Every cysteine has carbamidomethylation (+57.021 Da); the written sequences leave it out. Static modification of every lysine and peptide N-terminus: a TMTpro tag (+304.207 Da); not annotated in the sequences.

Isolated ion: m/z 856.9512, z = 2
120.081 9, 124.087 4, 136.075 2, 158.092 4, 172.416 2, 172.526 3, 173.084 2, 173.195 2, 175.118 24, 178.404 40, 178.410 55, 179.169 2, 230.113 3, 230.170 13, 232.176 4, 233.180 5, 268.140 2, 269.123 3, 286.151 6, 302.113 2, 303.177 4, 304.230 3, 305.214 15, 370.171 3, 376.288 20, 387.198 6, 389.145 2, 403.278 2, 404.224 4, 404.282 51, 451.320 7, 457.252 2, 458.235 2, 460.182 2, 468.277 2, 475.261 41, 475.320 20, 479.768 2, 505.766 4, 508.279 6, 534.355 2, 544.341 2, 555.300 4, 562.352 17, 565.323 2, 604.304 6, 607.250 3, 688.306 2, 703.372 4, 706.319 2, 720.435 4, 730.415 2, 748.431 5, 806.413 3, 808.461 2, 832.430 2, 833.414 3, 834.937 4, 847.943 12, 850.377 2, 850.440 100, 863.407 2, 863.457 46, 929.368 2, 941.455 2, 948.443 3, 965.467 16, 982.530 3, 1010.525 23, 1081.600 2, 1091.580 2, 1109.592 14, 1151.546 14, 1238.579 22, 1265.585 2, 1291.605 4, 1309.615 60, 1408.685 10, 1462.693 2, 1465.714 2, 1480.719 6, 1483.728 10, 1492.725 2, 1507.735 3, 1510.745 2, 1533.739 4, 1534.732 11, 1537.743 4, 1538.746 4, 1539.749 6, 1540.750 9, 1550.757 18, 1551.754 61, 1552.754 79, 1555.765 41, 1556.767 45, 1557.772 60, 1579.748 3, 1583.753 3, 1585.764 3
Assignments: 850.440 [y7]; 1309.615 [y11]; 404.282 [b1]; 863.457 [b5]; 475.261 [y4]; 175.118 [y1]; 1010.525 [b6]; 1238.579 [y10]; 475.320 [b2]; 376.288 [a1]; 562.352 [b3]; 965.467 [y8]; 305.214 [cleaved tag]; 1109.592 [b7]; 1151.546 [y9]; 847.943 [precursor-H2O 2+]; 120.081 [F immonium]; 387.198 [y3-NH3]; 286.151 [y2-NH3]; 604.304 [y5]; 748.431 [b4]; 703.372 [y6]; 404.224 [y3]; 720.435 [a4]; 303.177 [y2]; 158.092 [y1-NH3]; 1291.605 [y11-H2O]; 948.443 [y8-NH3]; 982.530 [a6]; 230.113 [internal-TQ]; 833.414 [y7-NH3]; 457.252 [y4-H2O]; 302.113 [internal-WD]; 544.341 [b3-H2O]; 1091.580 [b7-H2O]; 730.415 [b4-H2O]; 389.145 [internal-SWD]; 460.182 [internal-ASWD]; 832.430 [y7-H2O]; 1081.600 [a7]; 534.355 [a3]; 458.235 [y4-NH3]
Sequence: VASWDFVEATQR
P(correct): 99%
Precursor error: +1.4 ppm
Share of listed intensity explained: 50%
Cleavages seen: 11 of 11
Protein's organism: Homo sapiens
Order not fixed by the main ion series: none

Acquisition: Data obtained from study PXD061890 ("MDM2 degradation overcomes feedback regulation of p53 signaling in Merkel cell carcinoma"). Biological source: Homo sapiens. Proteins were proteolysed with trypsin. Acquisition details: instrument Orbitrap Fusion Lumos, fragmentation HCD.